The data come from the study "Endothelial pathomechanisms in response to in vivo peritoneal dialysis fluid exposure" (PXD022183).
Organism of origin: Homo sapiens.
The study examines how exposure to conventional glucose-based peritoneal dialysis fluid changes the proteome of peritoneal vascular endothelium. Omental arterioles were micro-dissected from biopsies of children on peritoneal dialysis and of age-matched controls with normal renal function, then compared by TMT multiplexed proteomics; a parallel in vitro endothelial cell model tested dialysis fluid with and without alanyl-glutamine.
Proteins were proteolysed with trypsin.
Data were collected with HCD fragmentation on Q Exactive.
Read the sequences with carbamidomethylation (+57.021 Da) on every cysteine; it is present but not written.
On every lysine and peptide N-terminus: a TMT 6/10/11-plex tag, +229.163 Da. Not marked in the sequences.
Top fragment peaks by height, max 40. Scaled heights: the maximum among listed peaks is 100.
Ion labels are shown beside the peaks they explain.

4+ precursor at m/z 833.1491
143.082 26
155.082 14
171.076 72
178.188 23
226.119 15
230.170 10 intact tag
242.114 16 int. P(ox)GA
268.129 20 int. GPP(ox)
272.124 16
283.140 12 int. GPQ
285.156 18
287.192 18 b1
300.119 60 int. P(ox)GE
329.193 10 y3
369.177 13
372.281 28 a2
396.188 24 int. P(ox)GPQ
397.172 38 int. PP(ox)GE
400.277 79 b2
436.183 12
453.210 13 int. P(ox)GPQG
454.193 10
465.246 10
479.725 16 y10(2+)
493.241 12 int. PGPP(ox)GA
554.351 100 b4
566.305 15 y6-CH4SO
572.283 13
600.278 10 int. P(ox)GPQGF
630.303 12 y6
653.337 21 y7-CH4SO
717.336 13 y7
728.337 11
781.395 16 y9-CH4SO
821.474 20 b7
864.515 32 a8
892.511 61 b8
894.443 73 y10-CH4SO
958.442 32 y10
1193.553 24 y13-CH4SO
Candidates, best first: {"GLPGPP(ox)GAP(ox)GPQGFQGPP(ox)GEP(ox)GEP(ox)GASGPM(ox)GPR": "very low, 30%"}